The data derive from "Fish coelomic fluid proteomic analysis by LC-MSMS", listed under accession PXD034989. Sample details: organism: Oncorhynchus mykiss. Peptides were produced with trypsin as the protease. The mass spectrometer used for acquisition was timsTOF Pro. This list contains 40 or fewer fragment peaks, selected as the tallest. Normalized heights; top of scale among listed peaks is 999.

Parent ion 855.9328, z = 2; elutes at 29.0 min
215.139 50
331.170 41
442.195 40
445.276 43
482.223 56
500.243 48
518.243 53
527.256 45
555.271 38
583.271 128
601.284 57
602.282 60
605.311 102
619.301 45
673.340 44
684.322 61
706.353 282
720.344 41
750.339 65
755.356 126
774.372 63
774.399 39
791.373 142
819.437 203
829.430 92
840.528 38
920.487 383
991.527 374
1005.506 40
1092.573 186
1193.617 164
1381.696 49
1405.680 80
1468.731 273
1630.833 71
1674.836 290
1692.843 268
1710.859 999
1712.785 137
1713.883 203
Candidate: ELSSTTTATLTC(+57.02)LANK (99%)
Modifications: carbamidomethylation on C12; Molecular formula: C70H123N19O28S; Calculated mass: 1709.8506 Da; Error: +0.3 ppm; Explained intensity: 64%; Order not shown by the fragments: E1-L2, S4-T5, L13-K16
Explained peaks: 215.139 a2, 445.276 y4, 500.243 b5-18, 518.243 b5, 601.284 b6-18, 605.311 y5, 619.301 b6, 706.353 y6, 720.344 b7, 791.373 b8, 819.437 y7, 920.487 y8, 991.527 y9, 1005.506 b10, 1092.573 y10, 1193.617 y11, 1381.696 y13, 1468.731 y14, 1710.859 p